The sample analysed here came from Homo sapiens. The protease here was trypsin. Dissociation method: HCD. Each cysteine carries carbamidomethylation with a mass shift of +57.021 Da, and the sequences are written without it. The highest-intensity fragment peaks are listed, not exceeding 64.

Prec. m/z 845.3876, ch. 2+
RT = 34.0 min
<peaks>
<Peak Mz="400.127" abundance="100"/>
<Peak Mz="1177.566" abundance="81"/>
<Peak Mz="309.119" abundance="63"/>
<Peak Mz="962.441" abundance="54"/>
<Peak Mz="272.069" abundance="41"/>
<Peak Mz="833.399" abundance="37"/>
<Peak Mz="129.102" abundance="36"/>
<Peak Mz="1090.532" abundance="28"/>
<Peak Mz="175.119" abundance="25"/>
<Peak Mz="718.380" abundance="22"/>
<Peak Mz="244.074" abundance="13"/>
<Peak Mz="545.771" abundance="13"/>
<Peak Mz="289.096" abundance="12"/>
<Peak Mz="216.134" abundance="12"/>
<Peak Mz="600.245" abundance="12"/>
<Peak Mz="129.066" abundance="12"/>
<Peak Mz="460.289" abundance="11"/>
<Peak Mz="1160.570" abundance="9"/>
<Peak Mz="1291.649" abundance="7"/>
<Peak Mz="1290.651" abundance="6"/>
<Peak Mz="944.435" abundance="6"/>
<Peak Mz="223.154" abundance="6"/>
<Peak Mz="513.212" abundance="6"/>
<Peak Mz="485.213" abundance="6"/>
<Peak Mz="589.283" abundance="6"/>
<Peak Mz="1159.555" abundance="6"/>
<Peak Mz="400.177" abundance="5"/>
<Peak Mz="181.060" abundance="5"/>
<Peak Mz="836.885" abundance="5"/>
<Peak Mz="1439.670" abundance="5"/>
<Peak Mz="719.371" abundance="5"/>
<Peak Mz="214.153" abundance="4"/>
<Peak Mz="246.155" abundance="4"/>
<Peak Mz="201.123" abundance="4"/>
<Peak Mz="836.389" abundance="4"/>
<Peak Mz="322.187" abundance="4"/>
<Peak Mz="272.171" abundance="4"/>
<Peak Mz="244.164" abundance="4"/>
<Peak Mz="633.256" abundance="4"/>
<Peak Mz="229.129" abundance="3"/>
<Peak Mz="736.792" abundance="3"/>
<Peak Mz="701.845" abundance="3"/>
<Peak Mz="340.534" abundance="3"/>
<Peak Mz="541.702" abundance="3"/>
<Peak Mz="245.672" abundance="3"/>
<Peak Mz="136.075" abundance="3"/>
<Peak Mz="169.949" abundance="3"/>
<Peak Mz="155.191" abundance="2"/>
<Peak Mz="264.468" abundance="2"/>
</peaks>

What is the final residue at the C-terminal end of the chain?
The residue is arginine (R).

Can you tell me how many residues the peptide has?
A total of 14 residues.

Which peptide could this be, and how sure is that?
(pyro)-QCQISKEDEETLAR, 0.99

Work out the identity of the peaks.
b3 (400.127); y10 (1177.566); y8 (962.441); b2 (272.069); y7 (833.399); y9 (1090.532); y1 (175.119); a2 (244.074); y9²⁺ (545.771); internal CQ (289.096); internal SK (216.134); b5 (600.245); y4 (460.289); y11+i (1291.649); y11 (1290.651); y8-H2O (944.435); b4 (513.212); a4 (485.213); y10²⁺ (589.283); y10-H2O (1159.555); parent-H2O²⁺+i (836.885); y2 (246.155); internal IS (201.123); parent-H2O²⁺ (836.389); y2-NH3 (229.129)